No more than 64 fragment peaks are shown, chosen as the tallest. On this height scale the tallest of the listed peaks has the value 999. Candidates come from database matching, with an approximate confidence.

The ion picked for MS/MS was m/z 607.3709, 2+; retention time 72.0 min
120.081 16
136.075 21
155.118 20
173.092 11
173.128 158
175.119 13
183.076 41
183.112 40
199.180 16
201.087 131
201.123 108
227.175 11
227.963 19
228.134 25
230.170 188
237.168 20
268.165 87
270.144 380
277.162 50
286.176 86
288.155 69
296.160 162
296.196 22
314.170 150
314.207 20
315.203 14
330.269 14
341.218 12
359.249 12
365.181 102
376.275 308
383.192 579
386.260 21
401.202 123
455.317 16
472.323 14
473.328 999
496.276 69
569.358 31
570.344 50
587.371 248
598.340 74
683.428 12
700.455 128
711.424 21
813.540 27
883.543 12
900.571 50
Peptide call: [+42.0106]-ASISLLNPK[+229.1629] (prob. 99%)
Elemental formula: C52[13C]4H97N12[15N]O16
Calculated monoisotopic mass: 1212.7281 Da
Precursor error: -0.7 ppm
Explained intensity: 89%
Cleavages seen: 7 of 8
From protein: Chaperonin containing TCP1 subunit 6 (CCT6, Q9VXQ5)
Protein's organism: Drosophila melanogaster
Residues the ladder does not order: A1-S2
Identified fragments: [(376.275, "y1+"), (473.328, "y2+"), (587.371, "y3+"), (700.455, "y4+"), (813.540, "y5+"), (900.571, "y6+"), (201.087, "b2+"), (314.170, "b3+"), (401.202, "b4+"), (359.249, "y1-NH3+"), (455.317, "y2-H2O+"), (569.358, "y3-H2O+"), (570.344, "y3-NH3+"), (683.428, "y4-NH3+"), (883.543, "y6-NH3+"), (183.076, "b2-H2O+"), (296.160, "b3-H2O+"), (383.192, "b4-H2O+"), (496.276, "b5-H2O+"), (173.092, "a2+"), (286.176, "a3+"), (173.128, "int SI-CO"), (183.112, "int SI-H2O"), (199.180, "int LL-CO"), (201.123, "int SI"), (227.175, "int LL"), (228.134, "int LN"), (270.144, "int SIS-H2O"), (288.155, "int SIS"), (296.196, "int ISL-H2O"), (314.207, "int ISL"), (341.218, "int LLN"), (230.170, "cleaved tag")]

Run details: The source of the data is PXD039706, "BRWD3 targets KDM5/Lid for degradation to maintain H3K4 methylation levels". The sample originates from Drosophila melanogaster. Conditions of this sample: material: embryos; time: 18-24 h after egg laying; extract: anti-HA immunoprecipitation; mixed conditions: BRWD3-HA IP and Oregon-R control IP, 3 replicates each. The digesting enzyme was trypsin. The instrument in this experiment was Orbitrap Fusion; ions were fragmented by HCD.